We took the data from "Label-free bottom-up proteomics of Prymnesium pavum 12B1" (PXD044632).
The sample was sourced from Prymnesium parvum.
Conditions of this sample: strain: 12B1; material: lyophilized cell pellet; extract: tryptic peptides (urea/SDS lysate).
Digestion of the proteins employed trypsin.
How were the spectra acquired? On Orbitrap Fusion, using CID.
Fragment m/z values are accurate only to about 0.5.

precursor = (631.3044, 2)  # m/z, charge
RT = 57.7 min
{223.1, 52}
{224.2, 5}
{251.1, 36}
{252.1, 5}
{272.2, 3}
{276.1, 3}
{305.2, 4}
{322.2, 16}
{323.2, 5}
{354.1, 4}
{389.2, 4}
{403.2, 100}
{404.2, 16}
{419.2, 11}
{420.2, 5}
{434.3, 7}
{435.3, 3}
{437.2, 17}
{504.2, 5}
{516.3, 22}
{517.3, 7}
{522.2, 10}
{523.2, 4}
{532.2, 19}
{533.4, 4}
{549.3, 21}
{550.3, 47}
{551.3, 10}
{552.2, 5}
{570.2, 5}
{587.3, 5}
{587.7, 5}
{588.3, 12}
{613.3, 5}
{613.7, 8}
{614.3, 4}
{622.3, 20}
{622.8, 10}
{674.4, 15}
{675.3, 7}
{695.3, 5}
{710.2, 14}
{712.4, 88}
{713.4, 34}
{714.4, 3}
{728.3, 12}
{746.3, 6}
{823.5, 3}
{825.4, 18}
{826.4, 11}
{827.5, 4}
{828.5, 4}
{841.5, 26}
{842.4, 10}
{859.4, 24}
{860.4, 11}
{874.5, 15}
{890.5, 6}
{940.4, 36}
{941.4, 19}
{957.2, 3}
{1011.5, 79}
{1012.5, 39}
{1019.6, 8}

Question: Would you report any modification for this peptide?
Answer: No, none to report.

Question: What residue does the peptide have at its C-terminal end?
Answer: That is arginine (R).

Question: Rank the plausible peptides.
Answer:
1. EIESESALPMR | 99%

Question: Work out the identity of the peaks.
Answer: y(3) at 403.2, y(4) at 516.3, y(5) at 587.3, y(6) at 674.4, y(8) at 890.5, y(9) at 1019.6, b(5) at 588.3, b(6) at 675.3, b(7) at 746.3, b(8) at 859.4, b(3)-H2O at 354.1, b(7)-H2O at 728.3, b(8)-H2O at 841.5, precursor-H2O++ at 622.3, y(3) isotope at 404.2, y(4) isotope at 517.3, b(8)-H2O isotope at 842.4, b(8) isotope at 860.4

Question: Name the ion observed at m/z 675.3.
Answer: Assignment for m/z 675.3: b(6), i.e. the first 6 residues (EIESES), charge 1+.

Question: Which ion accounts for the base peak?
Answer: The peak at m/z 403.2 is assigned to y(3), which represents the last 3 residues (PMR), charge 1+.

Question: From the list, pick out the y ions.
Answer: y3, y4, y5, y6, y8 and y9.

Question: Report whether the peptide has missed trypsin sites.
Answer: Missed cleavages: none.